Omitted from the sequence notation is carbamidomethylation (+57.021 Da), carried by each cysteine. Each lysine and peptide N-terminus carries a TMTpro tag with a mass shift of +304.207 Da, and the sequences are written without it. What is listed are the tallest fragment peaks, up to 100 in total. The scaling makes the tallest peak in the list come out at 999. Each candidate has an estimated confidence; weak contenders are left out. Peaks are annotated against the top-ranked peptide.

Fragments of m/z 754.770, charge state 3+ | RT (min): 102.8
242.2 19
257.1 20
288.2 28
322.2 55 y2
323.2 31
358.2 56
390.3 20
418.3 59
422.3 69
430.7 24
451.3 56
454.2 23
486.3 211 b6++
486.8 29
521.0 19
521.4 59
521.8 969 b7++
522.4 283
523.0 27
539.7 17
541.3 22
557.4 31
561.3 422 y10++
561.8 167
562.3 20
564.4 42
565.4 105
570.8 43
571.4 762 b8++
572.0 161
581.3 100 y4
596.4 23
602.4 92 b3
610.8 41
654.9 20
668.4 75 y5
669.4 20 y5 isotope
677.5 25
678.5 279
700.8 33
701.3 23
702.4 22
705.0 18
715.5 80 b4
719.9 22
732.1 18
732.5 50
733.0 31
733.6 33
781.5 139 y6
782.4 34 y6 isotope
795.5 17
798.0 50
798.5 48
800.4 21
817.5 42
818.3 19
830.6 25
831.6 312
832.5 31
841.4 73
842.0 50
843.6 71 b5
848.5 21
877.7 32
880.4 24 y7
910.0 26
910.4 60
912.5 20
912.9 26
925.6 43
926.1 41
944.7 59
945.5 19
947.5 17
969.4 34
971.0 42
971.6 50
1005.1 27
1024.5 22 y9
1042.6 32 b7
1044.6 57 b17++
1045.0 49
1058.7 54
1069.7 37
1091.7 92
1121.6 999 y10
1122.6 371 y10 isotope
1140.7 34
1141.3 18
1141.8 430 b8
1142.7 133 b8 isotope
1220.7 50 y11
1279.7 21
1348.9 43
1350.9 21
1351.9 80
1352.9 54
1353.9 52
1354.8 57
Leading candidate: AILLQQAVPGSVLSCVFR [99%]
Modified residues: only the fixed ones | Theoretical neutral mass: 2261.2890 Da | Explained intensity: 57% | Measured neutral mass: 2261.288 Da | Specificity: one end was not made by the enzyme | Order not fixed by the main ion series: A1-L3, G10-S11, C15-V16

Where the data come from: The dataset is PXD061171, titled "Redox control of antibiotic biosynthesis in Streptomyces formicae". The sample was sourced from Streptomyces formicae. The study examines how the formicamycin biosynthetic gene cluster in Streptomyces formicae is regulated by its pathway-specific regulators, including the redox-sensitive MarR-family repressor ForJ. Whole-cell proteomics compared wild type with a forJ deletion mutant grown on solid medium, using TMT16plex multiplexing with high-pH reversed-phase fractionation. The sample: material: whole-cell biomass; medium: SFM agar; time: 5 days growth. The proteins underwent trypsin digestion. Measured on Orbitrap Eclipse (CID). Fragment masses are of low resolution, good to about 0.5 m/z.